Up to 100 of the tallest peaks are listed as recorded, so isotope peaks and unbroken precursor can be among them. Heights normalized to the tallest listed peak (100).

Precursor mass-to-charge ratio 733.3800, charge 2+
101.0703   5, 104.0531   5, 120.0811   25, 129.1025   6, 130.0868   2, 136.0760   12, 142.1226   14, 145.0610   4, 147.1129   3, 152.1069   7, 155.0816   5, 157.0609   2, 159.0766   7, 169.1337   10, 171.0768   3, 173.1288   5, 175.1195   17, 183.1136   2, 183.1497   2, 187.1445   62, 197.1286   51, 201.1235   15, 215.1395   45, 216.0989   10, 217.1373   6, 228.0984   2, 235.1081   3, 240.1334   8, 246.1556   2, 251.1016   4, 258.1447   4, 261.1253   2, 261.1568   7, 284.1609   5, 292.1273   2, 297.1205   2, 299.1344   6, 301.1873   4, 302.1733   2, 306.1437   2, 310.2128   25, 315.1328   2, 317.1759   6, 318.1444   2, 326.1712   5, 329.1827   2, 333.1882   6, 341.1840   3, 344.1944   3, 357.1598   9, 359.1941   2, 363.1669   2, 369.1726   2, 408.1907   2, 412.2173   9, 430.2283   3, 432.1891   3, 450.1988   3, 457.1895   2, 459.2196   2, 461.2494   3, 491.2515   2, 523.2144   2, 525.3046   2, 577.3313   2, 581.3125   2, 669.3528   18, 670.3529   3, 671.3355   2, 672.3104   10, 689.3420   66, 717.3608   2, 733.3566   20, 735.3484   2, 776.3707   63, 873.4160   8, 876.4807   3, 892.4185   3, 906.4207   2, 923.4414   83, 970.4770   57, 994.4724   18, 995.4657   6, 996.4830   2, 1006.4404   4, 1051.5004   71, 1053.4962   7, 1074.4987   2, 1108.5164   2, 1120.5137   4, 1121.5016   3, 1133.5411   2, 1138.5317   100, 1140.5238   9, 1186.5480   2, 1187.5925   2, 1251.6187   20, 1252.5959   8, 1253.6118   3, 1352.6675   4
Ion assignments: y(1) at 175.1195; y(2) at 246.1556; y(3) at 333.1882; y(4) at 461.2494; y(6) at 689.3420; y(7) at 776.3707; y(8) at 923.4414; y(9) at 994.4724; y(10) at 1051.5004; y(11) at 1138.5317; y(12) at 1251.6187; y(13) at 1352.6675; b(2) at 215.1395; y(6)-H2O at 671.3355; y(6)-NH3 at 672.3104; y(8)-NH3 at 906.4207; y(11)-H2O at 1120.5137; y(11)-NH3 at 1121.5016; b(2)-H2O at 197.1286; b(3)-H2O at 310.2128; b(6)-H2O at 525.3046; a(2) at 187.1445; internal SG at 145.0610; internal SA at 159.0766; internal LS-CO at 173.1288; internal LS-H2O at 183.1136; internal LS at 201.1235; internal QS at 216.0989; internal FS at 235.1081; internal LSG-H2O at 240.1334; internal LSG at 258.1447; internal TLS-H2O at 284.1609; internal TLS at 302.1733; internal AFS at 306.1437; internal LSGA at 329.1827; internal PMQ at 357.1598; internal TLSG at 359.1941; internal SGAF at 363.1669; imm. Q at 101.0703; imm. M at 104.0531; imm. F at 120.0811
Likeliest peptide: LTLSGAFSPMQSAR
Match probability: 99%
Next best: none
Error: +4.1 ppm | Intensity explained: 71% | Precursor neutral mass: 1464.745 Da

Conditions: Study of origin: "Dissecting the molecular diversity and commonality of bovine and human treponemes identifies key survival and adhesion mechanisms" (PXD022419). Sample conditions: organism: Treponema pedis; material: cell pellet. Protein digestion was performed with trypsin. Analysis was carried out on Q Exactive.